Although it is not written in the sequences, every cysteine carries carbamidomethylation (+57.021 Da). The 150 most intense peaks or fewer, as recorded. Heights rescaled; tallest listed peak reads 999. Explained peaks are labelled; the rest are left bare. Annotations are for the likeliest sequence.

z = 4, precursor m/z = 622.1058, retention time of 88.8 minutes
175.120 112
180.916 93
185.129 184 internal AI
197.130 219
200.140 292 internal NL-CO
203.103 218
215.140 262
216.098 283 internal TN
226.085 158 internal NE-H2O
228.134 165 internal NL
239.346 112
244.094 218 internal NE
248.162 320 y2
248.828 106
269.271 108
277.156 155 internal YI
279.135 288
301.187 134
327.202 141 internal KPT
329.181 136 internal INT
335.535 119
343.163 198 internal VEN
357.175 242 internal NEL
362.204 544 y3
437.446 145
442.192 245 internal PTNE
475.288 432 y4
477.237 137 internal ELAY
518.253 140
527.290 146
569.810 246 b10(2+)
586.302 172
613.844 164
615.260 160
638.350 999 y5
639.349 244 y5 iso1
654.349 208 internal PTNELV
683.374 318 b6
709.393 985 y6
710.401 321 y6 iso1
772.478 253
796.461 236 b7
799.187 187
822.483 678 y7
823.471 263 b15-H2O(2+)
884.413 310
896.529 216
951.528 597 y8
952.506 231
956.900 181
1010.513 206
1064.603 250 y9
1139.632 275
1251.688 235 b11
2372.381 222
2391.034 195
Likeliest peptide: LKPTNELVENLVAIELAYINTK
Estimated probability: 99%
Modifications: none; Mass error: +4.1 ppm; Explained intensity: 65%; Precursor neutral mass: 2484.394 Da; Residues the ladder does not order: L1-E6, V8-N10, V12-A13, T21-K22

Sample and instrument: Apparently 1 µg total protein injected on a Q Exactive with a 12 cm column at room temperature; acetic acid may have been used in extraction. The enzyme used for digestion was trypsin. Frag. method: HCD.